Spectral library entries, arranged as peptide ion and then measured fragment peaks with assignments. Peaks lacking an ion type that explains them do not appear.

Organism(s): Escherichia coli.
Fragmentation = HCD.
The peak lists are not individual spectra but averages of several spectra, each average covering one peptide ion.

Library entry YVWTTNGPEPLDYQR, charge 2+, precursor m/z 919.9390
136.076 [438] imm Y
159.092 [999] imm W
175.120 [302] y1
235.145 [483] a2
263.140 [344] b2
466.242 [391] y3
791.408 [846] y6
1017.497 [620] y8
1074.523 [810] y9
1188.572 [600] y10
1289.610 [412] y11
1390.655 [467] y12
1576.738 [283] y13
Estimated confidence: confident, 99%

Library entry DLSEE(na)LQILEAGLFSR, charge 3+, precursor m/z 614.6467
175.120 [123] y1
201.124 [999] a2
215.140 [57] internal LE-CO
217.083 [42] internal SE
229.119 [168] b2
243.134 [53] internal LE
245.126 [39] y2-NH3
262.152 [55] y2
392.194 [41] y3-NH3
409.221 [148] y3
522.306 [58] y4
579.328 [302] y5
650.364 [340] y6
699.376 [161] y12(2+)
709.303 [35] b6
761.397 [60] y7-H2O
763.898 [155] y13(2+)
779.407 [342] y7
798.405 [75] y14-H2O(2+)
807.413 [999] y14(2+)
809.368 [39] a7
837.362 [211] b7
892.493 [115] y8
922.451 [145] a8
950.447 [160] b8
1035.530 [38] a9
1063.529 [42] b9
1192.578 [40] b10
Estimated confidence: confident, 99%

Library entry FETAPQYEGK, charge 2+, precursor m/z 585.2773
101.071 [135] imm Q
102.055 [66] imm E
120.081 [999] imm F
129.102 [127] y1-H2O
130.086 [87] y1-NH3
136.076 [115] imm Y
147.113 [194] y1
198.124 [53] internal PQ-CO
204.134 [85] y2
226.119 [186] internal PQ
249.123 [315] a2
277.118 [173] b2
360.155 [82] b3-H2O
389.182 [53] internal PQY
496.240 [87] y4
518.223 [49] internal PQYE
721.350 [148] y6
Estimated confidence: confident, 99%

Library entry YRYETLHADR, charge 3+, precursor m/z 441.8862
102.055 [44] imm E
110.072 [999] imm H
112.087 [45] imm R-NH3
136.076 [305] imm Y
158.093 [51] y1-NH3
175.119 [459] y1
209.104 [76] internal HA
249.625 [568] y4(2+)
290.146 [75] y2
303.146 [85] b2-NH3
306.167 [35] y5(2+)
320.172 [59] b2
343.170 [31] y3-H2O
361.183 [602] y3
435.883 [50] precursor-H2O(3+)
481.218 [34] y4-NH3
482.237 [34] b7(2+)
498.242 [475] y4
572.281 [32] y9-NH3(2+)
584.282 [59] a4
611.327 [54] y5
612.277 [187] b4
685.330 [74] a5
695.315 [114] b5-H2O
713.325 [269] b5
798.415 [202] a6
808.399 [32] b6-H2O
826.410 [215] b6
Estimated confidence: confident, 99%

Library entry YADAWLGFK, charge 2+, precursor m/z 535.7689
120.081 [97] imm F
129.102 [100] y1-H2O
130.087 [70] y1-NH3
136.076 [999] imm Y
147.113 [116] y1
159.092 [171] imm W
207.113 [391] a2
235.107 [76] b2
294.181 [49] y2
350.135 [47] b3
351.203 [187] y3
373.151 [71] internal DAW
464.286 [144] y4
650.369 [56] y5
721.403 [68] y6
836.429 [161] y7
907.464 [97] y8
Estimated confidence: confident, 99%